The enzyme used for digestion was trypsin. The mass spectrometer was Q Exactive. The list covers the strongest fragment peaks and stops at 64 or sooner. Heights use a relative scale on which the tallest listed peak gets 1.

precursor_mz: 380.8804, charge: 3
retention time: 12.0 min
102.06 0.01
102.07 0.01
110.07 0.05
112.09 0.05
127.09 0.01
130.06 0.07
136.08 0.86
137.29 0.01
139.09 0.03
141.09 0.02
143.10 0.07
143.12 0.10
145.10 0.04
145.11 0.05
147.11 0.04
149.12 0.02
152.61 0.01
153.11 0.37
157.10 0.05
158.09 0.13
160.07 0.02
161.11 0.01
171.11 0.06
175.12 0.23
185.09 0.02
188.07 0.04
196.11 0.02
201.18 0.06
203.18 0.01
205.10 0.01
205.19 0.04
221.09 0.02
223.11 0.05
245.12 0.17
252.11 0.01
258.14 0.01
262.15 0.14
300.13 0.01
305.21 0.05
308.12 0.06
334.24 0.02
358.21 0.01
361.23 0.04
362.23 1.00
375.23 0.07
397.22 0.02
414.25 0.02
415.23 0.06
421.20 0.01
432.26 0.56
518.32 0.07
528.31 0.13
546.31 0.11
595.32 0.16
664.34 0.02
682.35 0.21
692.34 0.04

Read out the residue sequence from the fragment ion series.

Neutral precursor mass: 1139.619 Da, from m/z 380.8804 at charge 3+.

Here is the y series, read from the C-terminus and starting from water plus a proton (19.018):
y1 175.12: +156.10 = R
y2 262.15: +87.03 = S
y3 375.23: +113.08 = L/I
y4 432.26: +57.03 = G
y5 595.32: +163.06 = Y
y6 682.35: +87.03 = S
Gap between the last y ion and the whole peptide (MH+): 458.28 = a gap that could be G + P, after taking off the terminal +304.21

b ladder, starting at 1.007 for a proton, read from the N-terminus:
b1 362.23: +361.22 = G with the terminal +304.21
b3 546.31: +184.08 = a gap that could be P + S

From b 362.23, y 682.35 and the neutral mass: 97.05 = P

The match is the peptide (itraq8)-GPSYGLSR. Its calculated mass is 1139.624 Da. Note that the steps do not separate L from I.

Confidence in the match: very strong, 99%
Matched peaks:
112.09	immonium R-NH3
136.08	immonium Y
143.12	int GL-CO
157.10	int PS-CO
158.09	y(1)-NH3
171.11	int GL
175.12	y(1)
185.09	int PS
221.09	int YG
245.12	y(2)-NH3
258.14	int GLS
262.15	y(2)
308.12	int SYG
334.24	a(1)
358.21	y(3)-NH3
362.23	b(1)
375.23	y(3)
414.25	y(4)-H2O
415.23	y(4)-NH3
421.20	int SYGL
432.26	y(4)
518.32	a(3)
528.31	b(3)-H2O
546.31	b(3)
595.32	y(5)
664.34	y(6)-H2O
682.35	y(6)